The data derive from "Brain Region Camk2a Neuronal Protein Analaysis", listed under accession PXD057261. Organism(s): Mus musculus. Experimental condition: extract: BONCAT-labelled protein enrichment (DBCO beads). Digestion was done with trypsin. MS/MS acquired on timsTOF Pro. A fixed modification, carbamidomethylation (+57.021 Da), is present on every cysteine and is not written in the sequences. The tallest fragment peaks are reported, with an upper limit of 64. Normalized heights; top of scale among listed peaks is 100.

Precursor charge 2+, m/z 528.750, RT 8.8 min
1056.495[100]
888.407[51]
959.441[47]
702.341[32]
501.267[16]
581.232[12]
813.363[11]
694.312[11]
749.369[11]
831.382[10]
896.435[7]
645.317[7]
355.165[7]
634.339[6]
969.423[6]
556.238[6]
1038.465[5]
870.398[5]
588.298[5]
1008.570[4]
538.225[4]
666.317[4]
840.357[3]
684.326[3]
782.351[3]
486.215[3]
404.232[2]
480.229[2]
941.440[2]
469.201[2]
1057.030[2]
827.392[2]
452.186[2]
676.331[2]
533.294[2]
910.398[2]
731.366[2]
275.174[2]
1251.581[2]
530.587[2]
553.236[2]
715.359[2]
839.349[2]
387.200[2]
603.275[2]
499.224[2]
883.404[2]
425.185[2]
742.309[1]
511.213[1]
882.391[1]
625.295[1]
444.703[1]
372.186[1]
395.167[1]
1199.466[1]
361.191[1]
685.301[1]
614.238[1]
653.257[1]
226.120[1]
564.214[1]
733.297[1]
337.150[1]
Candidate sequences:
1. PAGEGGSPEGAK [0.99]
Mods: none; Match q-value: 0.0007; Residues the ladder does not order: P8-E9
Labelled peaks:
1056.495[100] = precursor
888.407[51] = y10
959.441[47] = y11
702.341[32] = y8
501.267[16] = y5
581.232[12] = n/a
813.363[11] = y9-H2O
694.312[11] = n/a
749.369[11] = n/a
831.382[10] = y9
896.435[7] = n/a
645.317[7] = y7
355.165[7] = b4
634.339[6] = n/a
969.423[6] = n/a
556.238[6] = b7
1038.465[5] = n/a
870.398[5] = y10-H2O
588.298[5] = y6
1008.570[4] = n/a
538.225[4] = b7-H2O
666.317[4] = n/a
840.357[3] = n/a
684.326[3] = y8-H2O
782.351[3] = n/a
486.215[3] = n/a
404.232[2] = n/a
480.229[2] = y11²⁺
941.440[2] = y11-H2O
469.201[2] = b6
1057.030[2] = n/a
827.392[2] = n/a
452.186[2] = n/a
676.331[2] = n/a
533.294[2] = n/a
910.398[2] = b11
731.366[2] = n/a
275.174[2] = y3
1251.581[2] = n/a
530.587[2] = n/a
553.236[2] = n/a
715.359[2] = n/a
839.349[2] = b10
387.200[2] = n/a
603.275[2] = n/a
499.224[2] = n/a
883.404[2] = n/a
425.185[2] = n/a
742.309[1] = n/a
511.213[1] = n/a
882.391[1] = a11
625.295[1] = n/a
444.703[1] = y10²⁺
372.186[1] = n/a
395.167[1] = n/a
1199.466[1] = n/a
361.191[1] = n/a
685.301[1] = n/a
614.238[1] = n/a
653.257[1] = n/a
226.120[1] = b3
564.214[1] = n/a
733.297[1] = n/a
337.150[1] = b4-H2O